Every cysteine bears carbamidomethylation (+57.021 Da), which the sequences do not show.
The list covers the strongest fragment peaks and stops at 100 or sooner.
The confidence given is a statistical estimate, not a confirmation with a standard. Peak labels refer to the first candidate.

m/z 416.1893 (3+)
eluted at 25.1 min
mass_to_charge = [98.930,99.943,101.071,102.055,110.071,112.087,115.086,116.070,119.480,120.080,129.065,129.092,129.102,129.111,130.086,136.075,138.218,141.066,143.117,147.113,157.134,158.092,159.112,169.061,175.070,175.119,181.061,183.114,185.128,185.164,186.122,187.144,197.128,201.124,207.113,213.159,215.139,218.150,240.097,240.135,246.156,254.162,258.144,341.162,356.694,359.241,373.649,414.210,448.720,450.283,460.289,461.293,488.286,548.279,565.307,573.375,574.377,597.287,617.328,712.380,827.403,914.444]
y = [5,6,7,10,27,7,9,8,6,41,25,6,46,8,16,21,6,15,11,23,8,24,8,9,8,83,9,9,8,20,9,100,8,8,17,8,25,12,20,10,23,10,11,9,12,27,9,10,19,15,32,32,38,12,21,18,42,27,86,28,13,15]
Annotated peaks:
immonium R-NH3: 112.09
immonium F: 120.08
y1-H2O: 129.10
y1-NH3: 130.09
y1: 147.11
a2: 158.09
b2-NH3: 169.06
y5++: 356.69
y6++: 414.21
y7-H2O++: 448.72
y3: 450.28
y4-NH3: 548.28
y4: 565.31
y5: 712.38
y6: 827.40
y7: 914.44
Peptide: ANM(+15.99)SDFDRFK 99%
Mods: oxidation on M3
Calculated monoisotopic mass: 1245.5448 Da
Matched intensity: 26%
Precursor neutral mass: 1245.546 Da

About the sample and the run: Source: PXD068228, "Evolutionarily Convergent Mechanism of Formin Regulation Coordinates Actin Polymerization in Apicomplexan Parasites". The sample was prepared from Toxoplasma gondii ME49. Experimental condition: strain: ME49; extract: in-gel tryptic digest. Cleaved with trypsin. Tandem mass spectra were obtained on Orbitrap Eclipse.